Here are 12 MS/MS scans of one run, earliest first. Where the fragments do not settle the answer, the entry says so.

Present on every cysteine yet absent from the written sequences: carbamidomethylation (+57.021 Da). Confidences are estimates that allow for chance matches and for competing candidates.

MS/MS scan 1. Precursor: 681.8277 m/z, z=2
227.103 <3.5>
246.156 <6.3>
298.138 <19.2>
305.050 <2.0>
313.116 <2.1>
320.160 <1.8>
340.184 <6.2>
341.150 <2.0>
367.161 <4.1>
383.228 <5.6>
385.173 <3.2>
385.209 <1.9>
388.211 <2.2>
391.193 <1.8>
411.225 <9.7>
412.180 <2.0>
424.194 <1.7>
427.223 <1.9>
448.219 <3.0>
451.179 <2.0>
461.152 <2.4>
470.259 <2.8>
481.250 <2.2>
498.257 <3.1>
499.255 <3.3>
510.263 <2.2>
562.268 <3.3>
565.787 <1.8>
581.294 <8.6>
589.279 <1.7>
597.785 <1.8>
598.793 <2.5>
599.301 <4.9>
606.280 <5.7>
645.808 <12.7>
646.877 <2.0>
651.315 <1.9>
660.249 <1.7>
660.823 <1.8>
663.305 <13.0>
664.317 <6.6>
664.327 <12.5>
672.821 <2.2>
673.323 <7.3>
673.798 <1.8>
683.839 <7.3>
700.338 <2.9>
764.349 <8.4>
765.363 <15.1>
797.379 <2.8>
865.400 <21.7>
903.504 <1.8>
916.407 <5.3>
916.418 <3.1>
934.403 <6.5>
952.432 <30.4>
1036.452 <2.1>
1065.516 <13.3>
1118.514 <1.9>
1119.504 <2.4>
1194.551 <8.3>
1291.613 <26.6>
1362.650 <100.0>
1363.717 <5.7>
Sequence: APELSTTGGTSDAR
Reliability: near certain
Other contenders: none found
Protein match: Succinyl-diaminopimelate desuccinylase (dapE, B8GYE7) | Protein positions: 324-337 | Observed mass: 1361.641 Da
Ions assigned: PE internal at 227.103 | y2 at 246.156 | b3 at 298.138 | PEL internal at 340.184 | a4 at 383.228 | b4 at 411.225 | y9-H2O(2+) at 424.194 | y4 at 448.219 | a5 at 470.259 | b5 at 498.257 | b6-H2O at 581.294 | y12-NH3(2+) at 589.279 | y12(2+) at 597.785 | b6 at 599.301 | y6 at 606.280 | y7 at 663.305 | precursor-H2O(2+) at 672.821 | precursor-NH3(2+) at 673.323 | b7 at 700.338 | y8 at 764.349 | y9 at 865.400 | y10 at 952.432 | y11 at 1065.516 | y12 at 1194.551 | y13 at 1291.613 | precursor at 1362.650

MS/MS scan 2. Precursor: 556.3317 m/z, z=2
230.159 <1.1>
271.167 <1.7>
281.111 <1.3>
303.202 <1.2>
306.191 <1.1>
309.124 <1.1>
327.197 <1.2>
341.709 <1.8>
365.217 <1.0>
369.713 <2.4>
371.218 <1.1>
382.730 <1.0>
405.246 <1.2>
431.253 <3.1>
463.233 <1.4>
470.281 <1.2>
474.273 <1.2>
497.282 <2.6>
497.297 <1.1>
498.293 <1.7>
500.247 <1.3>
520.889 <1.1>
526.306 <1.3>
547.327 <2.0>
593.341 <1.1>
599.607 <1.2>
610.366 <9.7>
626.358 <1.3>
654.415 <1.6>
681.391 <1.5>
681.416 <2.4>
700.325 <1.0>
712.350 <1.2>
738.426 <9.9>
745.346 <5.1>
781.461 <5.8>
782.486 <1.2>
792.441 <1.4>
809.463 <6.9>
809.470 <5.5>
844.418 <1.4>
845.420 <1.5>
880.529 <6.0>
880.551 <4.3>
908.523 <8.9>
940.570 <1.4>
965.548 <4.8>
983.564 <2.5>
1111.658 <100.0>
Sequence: RTPAALAGAVGK
Reliability: near certain
Other contenders: none found
Protein match: Alpha2 macroglobulin domain-containing extracellular protein (CCNA_03686, A0A0H3CDR9) | Protein positions: 1246-1257 | Observed mass: 1110.649 Da
Ions assigned: a2 at 230.159 | y3 at 303.202 | b8(2+) at 369.713 | b11-H2O(2+) at 474.273 | b5 at 497.282 | precursor-H2O(2+) at 547.327 | b6-NH3 at 593.341 | b6 at 610.366 | b8 at 738.426 | b9-NH3 at 792.441 | b9 at 809.463 | b10 at 908.523 | b11 at 965.548 | precursor at 1111.658

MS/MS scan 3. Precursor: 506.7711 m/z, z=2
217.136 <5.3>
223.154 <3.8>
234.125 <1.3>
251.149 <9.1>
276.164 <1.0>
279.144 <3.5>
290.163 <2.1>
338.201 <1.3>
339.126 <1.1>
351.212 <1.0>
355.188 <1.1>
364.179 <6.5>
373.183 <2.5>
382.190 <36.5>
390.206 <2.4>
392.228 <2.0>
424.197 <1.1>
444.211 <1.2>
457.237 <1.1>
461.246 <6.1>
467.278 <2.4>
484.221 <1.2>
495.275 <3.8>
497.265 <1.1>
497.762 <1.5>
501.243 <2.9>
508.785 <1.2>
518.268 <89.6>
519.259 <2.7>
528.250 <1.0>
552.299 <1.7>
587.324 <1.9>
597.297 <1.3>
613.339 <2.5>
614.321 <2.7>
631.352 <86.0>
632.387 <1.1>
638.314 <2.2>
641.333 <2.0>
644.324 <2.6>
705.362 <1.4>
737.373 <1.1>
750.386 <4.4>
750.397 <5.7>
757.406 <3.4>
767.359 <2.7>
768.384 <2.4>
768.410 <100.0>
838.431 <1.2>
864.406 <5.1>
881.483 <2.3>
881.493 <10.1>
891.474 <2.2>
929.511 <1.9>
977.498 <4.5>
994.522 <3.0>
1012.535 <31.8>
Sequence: MIHLGANTR
Reliability: near certain
Other contenders: none found
Protein match: ABC transporter-associated protein SufB (sufB, A0A0H3C9H3) | Protein positions: 355-363 | Observed mass: 1011.528 Da
Ions assigned: a2 at 217.136 | IH-CO internal at 223.154 | IH internal at 251.149 | y2 at 276.164 | b3-H2O at 364.179 | y3-NH3 at 373.183 | b3 at 382.190 | y3 at 390.206 | y4 at 461.246 | a4 at 467.278 | b4 at 495.275 | precursor-H2O(2+) at 497.762 | y5-NH3 at 501.243 | y5 at 518.268 | b5 at 552.299 | y6-H2O at 613.339 | y6-NH3 at 614.321 | y6 at 631.352 | b7 at 737.373 | y7-H2O at 750.397 | y7 at 768.410 | b8 at 838.431 | y8 at 881.493 | precursor at 1012.535

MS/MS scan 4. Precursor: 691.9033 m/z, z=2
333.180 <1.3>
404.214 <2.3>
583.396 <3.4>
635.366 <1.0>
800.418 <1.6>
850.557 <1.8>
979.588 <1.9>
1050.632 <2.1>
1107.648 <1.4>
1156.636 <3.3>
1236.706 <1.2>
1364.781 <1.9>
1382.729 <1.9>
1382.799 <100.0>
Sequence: LIVTRPAVEAGEK
Reliability: near certain
Other contenders: none found
Protein match: PhoH-like protein (phoH, A0A0H3C556) | Protein positions: 152-164 | Observed mass: 1381.792 Da
Ions assigned: y3 at 333.180 | y4 at 404.214 | b5 at 583.396 | y12(2+) at 635.366 | y8 at 800.418 | b8 at 850.557 | b9 at 979.588 | b10 at 1050.632 | b11 at 1107.648 | y11 at 1156.636 | b12 at 1236.706 | precursor at 1382.799

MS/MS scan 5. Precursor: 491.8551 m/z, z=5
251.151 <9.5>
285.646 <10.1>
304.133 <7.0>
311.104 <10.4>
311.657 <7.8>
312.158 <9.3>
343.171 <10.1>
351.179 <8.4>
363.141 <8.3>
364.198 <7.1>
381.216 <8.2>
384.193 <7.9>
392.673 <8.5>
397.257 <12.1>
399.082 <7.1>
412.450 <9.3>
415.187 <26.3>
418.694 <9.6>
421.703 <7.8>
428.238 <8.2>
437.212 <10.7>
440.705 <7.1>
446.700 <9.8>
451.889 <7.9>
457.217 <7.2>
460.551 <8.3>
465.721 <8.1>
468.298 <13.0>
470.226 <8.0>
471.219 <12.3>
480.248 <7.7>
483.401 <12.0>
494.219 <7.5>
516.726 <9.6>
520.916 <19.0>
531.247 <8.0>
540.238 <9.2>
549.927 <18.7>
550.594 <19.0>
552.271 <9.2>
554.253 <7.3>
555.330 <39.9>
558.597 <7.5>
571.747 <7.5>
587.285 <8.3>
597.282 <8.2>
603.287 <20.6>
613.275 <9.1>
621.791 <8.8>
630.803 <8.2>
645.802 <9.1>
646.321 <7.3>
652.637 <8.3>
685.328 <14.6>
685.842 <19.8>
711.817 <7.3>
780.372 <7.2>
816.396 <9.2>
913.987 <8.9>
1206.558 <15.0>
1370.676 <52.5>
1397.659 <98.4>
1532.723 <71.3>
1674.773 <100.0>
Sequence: RPAYDKDREEHYNLISALHK
Reliability: very likely
Other contenders: none found
Protein match: Replication-associated recombination protein A (CCNA_01342, A0A0H3C719) | Protein positions: 237-256 | Observed mass: 2454.239 Da
Ions assigned: y3 at 397.257 | y4 at 468.298 | b12(3+) at 520.916 | y5 at 555.330 | b5 at 603.287 | b10-H2O(2+) at 621.791 | b10(2+) at 630.803 | b11 at 1397.659 | b13 at 1674.773

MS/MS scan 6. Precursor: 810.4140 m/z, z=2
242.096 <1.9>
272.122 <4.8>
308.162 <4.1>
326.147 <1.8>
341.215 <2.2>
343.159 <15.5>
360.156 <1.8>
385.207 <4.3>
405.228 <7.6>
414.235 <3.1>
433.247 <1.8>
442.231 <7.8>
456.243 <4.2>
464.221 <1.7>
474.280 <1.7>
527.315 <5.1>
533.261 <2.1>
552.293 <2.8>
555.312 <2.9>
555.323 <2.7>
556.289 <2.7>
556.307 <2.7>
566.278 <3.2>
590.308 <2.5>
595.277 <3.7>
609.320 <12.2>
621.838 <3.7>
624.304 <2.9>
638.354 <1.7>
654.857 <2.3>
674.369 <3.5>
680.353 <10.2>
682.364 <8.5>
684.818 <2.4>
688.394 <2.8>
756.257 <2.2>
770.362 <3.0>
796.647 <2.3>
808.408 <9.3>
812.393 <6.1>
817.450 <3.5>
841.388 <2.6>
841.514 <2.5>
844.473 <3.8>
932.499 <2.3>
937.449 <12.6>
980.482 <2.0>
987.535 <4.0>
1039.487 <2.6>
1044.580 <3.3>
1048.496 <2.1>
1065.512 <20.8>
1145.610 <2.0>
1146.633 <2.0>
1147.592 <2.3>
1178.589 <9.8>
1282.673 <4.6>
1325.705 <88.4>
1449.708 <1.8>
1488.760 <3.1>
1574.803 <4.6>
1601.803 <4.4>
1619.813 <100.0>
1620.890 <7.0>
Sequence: AVGDVLQEQAGFMVR
Reliability: near certain
Other contenders: none found
Protein match: Oxidoreductase (CCNA_01178, A0A0H3C6N8) | Protein positions: 110-124 | Observed mass: 1618.813 Da
Ions assigned: VGD internal at 272.122 | VLQ internal at 341.215 | b4 at 343.159 | GDVL internal at 385.207 | y3 at 405.228 | a5 at 414.235 | b5 at 442.231 | DVLQ internal at 456.243 | a6 at 527.315 | y9(2+) at 533.261 | y4 at 552.293 | b6 at 555.312 | y5 at 609.320 | y6 at 680.353 | y7 at 808.408 | y8 at 937.449 | y9-NH3 at 1048.496 | y9 at 1065.512 | y10 at 1178.589 | y13 at 1449.708 | precursor at 1619.813

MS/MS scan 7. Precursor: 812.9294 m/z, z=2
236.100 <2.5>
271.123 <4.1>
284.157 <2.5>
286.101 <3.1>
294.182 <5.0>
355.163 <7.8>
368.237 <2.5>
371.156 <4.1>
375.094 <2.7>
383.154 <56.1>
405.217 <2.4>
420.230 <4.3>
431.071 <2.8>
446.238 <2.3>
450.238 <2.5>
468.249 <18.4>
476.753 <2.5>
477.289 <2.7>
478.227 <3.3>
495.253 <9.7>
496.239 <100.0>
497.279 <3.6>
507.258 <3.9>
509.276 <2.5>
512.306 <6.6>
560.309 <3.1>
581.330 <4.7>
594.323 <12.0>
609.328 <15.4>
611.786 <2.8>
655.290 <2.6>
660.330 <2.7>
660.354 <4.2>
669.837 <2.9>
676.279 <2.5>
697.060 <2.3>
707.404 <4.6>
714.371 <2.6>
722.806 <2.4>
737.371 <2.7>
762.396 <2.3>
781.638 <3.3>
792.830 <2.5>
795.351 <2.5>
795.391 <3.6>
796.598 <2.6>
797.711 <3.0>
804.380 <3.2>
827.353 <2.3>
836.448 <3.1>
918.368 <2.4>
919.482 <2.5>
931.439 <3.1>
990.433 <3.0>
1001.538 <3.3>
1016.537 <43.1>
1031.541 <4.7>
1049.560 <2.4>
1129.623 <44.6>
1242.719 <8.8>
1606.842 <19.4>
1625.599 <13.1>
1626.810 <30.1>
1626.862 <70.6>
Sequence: [Acetyl]-PTPSALLNVMIEAAR
Reliability: toss-up
Other contenders: none found
Observed mass: 1623.844 Da
Ions assigned: y4 at 446.238 | b5-H2O at 478.227 | b5 at 496.239 | a6 at 581.330 | b6 at 609.328 | b8 at 836.448 | y9 at 1016.537 | y10 at 1129.623

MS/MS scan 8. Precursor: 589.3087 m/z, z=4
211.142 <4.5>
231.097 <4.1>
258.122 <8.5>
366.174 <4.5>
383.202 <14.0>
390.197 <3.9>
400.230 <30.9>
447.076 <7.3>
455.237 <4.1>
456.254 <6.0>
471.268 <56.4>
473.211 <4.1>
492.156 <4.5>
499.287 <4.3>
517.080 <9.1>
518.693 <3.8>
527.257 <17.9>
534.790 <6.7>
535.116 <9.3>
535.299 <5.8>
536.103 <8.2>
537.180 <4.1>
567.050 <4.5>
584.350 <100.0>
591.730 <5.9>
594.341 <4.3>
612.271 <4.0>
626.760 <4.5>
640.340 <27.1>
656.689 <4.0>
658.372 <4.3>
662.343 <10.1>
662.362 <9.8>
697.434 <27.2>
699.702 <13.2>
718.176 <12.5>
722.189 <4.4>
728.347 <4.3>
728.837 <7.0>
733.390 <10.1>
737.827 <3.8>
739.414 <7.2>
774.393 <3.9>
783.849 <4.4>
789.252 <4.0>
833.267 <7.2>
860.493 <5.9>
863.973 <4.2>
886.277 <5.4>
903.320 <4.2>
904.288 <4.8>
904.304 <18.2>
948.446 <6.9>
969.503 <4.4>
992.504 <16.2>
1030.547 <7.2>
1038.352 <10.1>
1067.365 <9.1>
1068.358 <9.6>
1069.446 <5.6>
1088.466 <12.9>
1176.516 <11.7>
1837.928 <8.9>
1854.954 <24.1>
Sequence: WALEELGRPYAVETVLHQDK
Reliability: very likely
Other contenders: none found
Protein match: Glutathione S-transferase (CCNA_02995, A0A0H3CDM5) | Protein positions: 26-45 | Observed mass: 2353.206 Da
Ions assigned: b2 at 258.122 | y3 at 390.197 | ELGR internal at 456.254 | y4 at 527.257 | y9(2+) at 534.790 | y5 at 640.340 | y18(3+) at 699.702 | y6 at 739.414 | y8 at 969.503 | y17(2+) at 992.504 | y16-NH3 at 1837.928 | y16 at 1854.954

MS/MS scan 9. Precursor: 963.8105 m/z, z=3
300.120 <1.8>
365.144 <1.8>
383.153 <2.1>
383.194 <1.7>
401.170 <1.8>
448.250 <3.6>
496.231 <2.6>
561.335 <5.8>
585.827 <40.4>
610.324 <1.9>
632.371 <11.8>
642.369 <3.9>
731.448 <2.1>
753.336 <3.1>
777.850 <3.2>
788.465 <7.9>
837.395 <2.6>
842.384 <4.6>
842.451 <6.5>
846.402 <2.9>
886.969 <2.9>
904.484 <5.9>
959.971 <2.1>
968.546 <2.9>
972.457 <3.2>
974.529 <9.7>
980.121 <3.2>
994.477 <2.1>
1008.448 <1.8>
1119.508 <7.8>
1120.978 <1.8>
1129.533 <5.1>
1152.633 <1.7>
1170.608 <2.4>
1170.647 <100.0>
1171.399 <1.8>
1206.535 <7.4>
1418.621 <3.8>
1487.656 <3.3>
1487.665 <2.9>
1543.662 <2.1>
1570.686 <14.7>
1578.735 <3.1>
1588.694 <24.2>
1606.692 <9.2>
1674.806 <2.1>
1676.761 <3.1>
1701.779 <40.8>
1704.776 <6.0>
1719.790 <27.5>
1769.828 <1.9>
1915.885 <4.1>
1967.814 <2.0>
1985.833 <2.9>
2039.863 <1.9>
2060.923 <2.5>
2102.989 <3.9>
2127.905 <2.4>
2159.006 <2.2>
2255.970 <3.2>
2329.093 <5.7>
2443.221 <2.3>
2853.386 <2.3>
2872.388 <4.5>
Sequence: GFVLHTDDFSSPDSTLPVADGVALTATR
Reliability: very likely
Other contenders: none found
Protein match: UPF0301 protein CCNA_03506 (CCNA_03506, B8H5C6) | Protein positions: 89-116 | Observed mass: 2888.410 Da
Ions assigned: SPD internal at 300.120 | PVAD internal at 383.194 | y4 at 448.250 | y5 at 561.335 | y12(2+) at 585.827 | y6 at 632.371 | y13(2+) at 642.369 | y7 at 731.448 | b14(2+) at 753.336 | y8 at 788.465 | y17(2+) at 842.451 | y10 at 974.529 | b10 at 1119.508 | b22(2+) at 1129.533 | y12-H2O at 1152.633 | y12 at 1170.647 | b11 at 1206.535 | b13 at 1418.621 | b14-H2O at 1487.656 | b15-H2O at 1588.694 | b15 at 1606.692 | b16-H2O at 1701.779 | b16 at 1719.790 | b18 at 1915.885 | y21-NH3 at 2102.989 | b21 at 2159.006 | b23 at 2329.093

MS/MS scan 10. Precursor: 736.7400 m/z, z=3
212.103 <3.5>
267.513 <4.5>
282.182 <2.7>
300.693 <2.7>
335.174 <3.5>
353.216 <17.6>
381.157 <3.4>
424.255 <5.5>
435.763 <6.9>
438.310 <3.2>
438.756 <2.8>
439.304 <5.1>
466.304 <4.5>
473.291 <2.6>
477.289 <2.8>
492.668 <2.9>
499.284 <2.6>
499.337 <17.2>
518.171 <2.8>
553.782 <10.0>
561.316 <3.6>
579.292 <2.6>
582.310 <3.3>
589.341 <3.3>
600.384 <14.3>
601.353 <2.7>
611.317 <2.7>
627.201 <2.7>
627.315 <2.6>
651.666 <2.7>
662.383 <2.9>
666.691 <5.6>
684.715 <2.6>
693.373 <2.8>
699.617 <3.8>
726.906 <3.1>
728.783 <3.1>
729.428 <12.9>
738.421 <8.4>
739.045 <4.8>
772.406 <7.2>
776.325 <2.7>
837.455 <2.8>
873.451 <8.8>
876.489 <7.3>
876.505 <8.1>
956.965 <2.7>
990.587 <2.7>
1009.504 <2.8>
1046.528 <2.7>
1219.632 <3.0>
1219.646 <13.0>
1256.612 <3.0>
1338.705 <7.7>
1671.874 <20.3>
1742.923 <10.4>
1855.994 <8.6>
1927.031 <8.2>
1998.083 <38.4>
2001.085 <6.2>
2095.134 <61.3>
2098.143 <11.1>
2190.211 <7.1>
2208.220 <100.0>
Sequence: LPAAIAPHVFSDIFETPVRK
Reliability: near certain
Other contenders: none found
Protein match: Glucokinase (CCNA_02549, A0A0H3CAT2) | Protein positions: 257-276 | Observed mass: 2207.198 Da
Ions assigned: b3 at 282.182 | y5(2+) at 300.693 | b4 at 353.216 | PAAIA internal at 424.255 | b9(2+) at 435.763 | a5 at 438.310 | y7(2+) at 438.756 | b5 at 466.304 | y4 at 499.337 | y5 at 600.384 | y6 at 729.428 | y7 at 876.489 | b12 at 1219.646 | y11 at 1338.705 | y14 at 1671.874 | y15 at 1742.923 | y16 at 1855.994 | y17 at 1927.031 | y18 at 1998.083 | y19 at 2095.134 | precursor at 2208.220

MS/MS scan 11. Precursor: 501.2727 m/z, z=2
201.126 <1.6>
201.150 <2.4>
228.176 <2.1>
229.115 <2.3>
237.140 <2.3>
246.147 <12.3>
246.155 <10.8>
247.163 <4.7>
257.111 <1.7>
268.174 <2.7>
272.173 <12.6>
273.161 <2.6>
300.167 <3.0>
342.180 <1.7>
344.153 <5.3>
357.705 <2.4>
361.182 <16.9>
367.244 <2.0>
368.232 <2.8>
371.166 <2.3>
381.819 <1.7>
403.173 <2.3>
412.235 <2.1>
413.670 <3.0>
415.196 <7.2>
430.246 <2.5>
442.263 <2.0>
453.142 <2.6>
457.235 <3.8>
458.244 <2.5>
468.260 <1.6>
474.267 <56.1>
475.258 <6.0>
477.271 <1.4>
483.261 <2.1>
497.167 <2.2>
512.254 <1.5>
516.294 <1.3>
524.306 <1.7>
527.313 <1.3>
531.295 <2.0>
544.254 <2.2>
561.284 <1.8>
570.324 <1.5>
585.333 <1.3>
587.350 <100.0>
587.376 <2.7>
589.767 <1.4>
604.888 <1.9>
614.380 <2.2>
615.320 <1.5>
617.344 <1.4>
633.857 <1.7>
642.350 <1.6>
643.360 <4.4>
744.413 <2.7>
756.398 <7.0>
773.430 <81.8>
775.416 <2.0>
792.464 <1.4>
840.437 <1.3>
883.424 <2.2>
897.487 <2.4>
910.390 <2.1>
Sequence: DLWILDAR
Reliability: likely
Other contenders: DLWLLDAR (long shot)
These differ only by I and L, which have the same mass.
Observed mass: 1000.531 Da
Ions assigned (first sequence): a2 at 201.126 | b2 at 229.115 | y2 at 246.155 | y3-NH3 at 344.153 | y3 at 361.182 | b3 at 415.196 | y4-NH3 at 457.235 | y4 at 474.267 | y5-NH3 at 570.324 | y5 at 587.350 | b6 at 756.398 | y6 at 773.430

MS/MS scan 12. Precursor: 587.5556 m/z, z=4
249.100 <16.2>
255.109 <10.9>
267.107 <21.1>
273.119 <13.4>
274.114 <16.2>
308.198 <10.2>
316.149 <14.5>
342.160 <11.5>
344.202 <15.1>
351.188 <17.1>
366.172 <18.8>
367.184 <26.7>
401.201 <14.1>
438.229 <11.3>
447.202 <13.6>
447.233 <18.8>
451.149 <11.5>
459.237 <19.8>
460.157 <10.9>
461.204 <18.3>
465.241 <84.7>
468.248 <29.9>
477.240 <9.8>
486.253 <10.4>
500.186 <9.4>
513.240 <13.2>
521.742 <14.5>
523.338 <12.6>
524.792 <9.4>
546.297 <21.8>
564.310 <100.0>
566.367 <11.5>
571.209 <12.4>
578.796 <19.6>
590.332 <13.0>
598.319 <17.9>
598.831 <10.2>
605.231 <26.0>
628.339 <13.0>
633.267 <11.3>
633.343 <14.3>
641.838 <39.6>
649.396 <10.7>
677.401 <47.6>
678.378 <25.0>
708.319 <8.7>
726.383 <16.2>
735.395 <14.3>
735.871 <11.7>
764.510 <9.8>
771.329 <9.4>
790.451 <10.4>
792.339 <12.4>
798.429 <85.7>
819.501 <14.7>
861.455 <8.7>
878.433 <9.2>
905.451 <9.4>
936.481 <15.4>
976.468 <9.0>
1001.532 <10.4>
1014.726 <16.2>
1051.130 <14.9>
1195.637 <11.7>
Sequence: EHVVVLSDWSFLHPHELFR
Reliability: near certain
Other contenders: none found
Protein match: Multicopper oxidase PcoA (CCNA_01015, A0A0H3C598) | Protein positions: 169-187 | Observed mass: 2346.193 Da
Ions assigned: b2-H2O at 249.100 | b2 at 267.107 | LSD internal at 316.149 | y5(2+) at 351.188 | b3 at 366.172 | b4-H2O at 447.233 | y7-H2O(2+) at 459.237 | b4 at 465.241 | y7(2+) at 468.248 | y8(2+) at 524.792 | b5-H2O at 546.297 | b5 at 564.310 | y9(2+) at 598.319 | y10(2+) at 641.838 | a6 at 649.396 | b6 at 677.401 | y6 at 798.429 | b8-H2O at 861.455 | y9 at 1195.637

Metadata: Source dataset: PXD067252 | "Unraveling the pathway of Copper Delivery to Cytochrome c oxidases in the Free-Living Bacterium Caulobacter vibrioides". Taxonomy: Caulobacter vibrioides NA1000. The sample: strain: NA1000; material: whole cells. The digest was prepared with trypsin. Instrument used: timsTOF Pro.